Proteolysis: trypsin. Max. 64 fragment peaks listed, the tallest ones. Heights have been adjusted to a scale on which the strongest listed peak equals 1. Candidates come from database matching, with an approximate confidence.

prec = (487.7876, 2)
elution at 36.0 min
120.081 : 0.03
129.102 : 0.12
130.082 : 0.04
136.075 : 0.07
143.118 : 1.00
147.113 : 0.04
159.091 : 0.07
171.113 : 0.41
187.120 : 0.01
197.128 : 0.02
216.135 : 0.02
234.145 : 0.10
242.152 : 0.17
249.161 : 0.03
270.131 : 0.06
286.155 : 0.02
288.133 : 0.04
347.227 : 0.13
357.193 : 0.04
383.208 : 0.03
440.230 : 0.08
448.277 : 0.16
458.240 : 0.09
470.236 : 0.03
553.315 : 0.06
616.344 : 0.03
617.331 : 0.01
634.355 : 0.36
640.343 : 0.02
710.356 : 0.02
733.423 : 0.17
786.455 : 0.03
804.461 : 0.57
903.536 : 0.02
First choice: AVAVWTLSK
Probability correct: 0.99
Other candidates: none
PTMs: none
Formula: C46H75N11O12
Calculated monoisotopic mass: 973.5597 Da
Error: +1.0 ppm
Cleavages seen: 8 of 8
Neutral mass: 973.561 Da
Identified fragments: 143.118 a2; 804.461 y7; 171.113 b2; 634.355 y5; 733.423 y6; 242.152 b3; 448.277 y4; 347.227 y3; 129.102 y1-H2O; 234.145 y2; 458.240 int AVWT; 159.091 immonium W; 147.113 y1; 357.193 int AVW; 288.133 int WT; 616.344 y5-H2O; 786.455 y7-H2O; 903.536 y8; 286.155 int VW; 216.135 y2-H2O; 617.331 y5-NH3